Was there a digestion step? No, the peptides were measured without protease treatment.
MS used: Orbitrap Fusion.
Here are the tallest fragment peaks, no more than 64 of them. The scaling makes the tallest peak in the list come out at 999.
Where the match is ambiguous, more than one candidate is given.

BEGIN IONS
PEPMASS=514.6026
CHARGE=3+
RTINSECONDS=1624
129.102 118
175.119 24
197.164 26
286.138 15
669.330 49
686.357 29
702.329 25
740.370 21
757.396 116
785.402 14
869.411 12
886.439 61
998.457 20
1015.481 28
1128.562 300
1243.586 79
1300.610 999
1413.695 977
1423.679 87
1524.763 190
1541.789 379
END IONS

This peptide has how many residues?
13 residues in total.

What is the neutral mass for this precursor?
1540.786 Da, i.e. (m/z − 1.00728) × 3.

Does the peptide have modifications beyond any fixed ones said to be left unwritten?
No, there is none to report.

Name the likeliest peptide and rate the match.
KLGDLEEAPERER, probability 99%

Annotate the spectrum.
175.119 y1 | 286.138 int. LGD | 669.330 y5-NH3 | 686.357 y5 | 740.370 y6-NH3 | 757.396 y6 | 785.402 b7 | 869.411 y7-NH3 | 886.439 y7 | 998.457 y8-NH3 | 1015.481 y8 | 1128.562 y9 | 1243.586 y10 | 1300.610 y11 | 1413.695 y12 | 1541.789 parent

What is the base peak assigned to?
The ion observed at m/z 1300.610 is y11. It represents the last 11 residues (GDLEEAPERER), charge 1+.

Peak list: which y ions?
y1, y5, y6, y7, y8, y9, y10, y11 and y12.

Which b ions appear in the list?
b7.